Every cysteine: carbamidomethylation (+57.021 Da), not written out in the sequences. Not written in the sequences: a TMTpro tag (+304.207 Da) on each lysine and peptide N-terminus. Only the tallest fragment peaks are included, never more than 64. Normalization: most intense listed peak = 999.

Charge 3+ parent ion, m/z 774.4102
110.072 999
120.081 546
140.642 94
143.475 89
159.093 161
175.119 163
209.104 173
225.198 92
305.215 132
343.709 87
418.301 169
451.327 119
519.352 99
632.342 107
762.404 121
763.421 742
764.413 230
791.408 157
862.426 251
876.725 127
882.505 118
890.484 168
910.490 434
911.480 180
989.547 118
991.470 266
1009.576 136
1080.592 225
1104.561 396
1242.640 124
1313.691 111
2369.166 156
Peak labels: immonium H at 110.072 | immonium F at 120.081 | y1 at 175.119 | int AH at 209.104 | cleaved tag at 305.215 | b1 at 418.301 | b2 at 519.352 | y5 at 632.342 | b4 at 763.421 | y7 at 862.426 | b5 at 910.490 | y8 at 991.470 | b6 at 1009.576 | b7 at 1080.592 | y9 at 1104.561
Assignment: LTEDFVAHLETELEQSR
How sure: very high, 99%
Modified residues: only the fixed ones
Calculated monoisotopic mass: 2320.1871 Da
Error: +9.3 ppm
Bonds covered: 11 of 16
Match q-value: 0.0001
Protein's organism: Mus musculus
Neutral mass: 2320.209 Da
Residues the ladder does not order: E3-D4, T11-E12, L13-S16

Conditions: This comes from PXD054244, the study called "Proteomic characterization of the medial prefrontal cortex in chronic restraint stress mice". Sample origin: Mus musculus. Experimental condition: material: medial prefrontal cortex. Digestion was done with trypsin. Instrument | Orbitrap Fusion Lumos.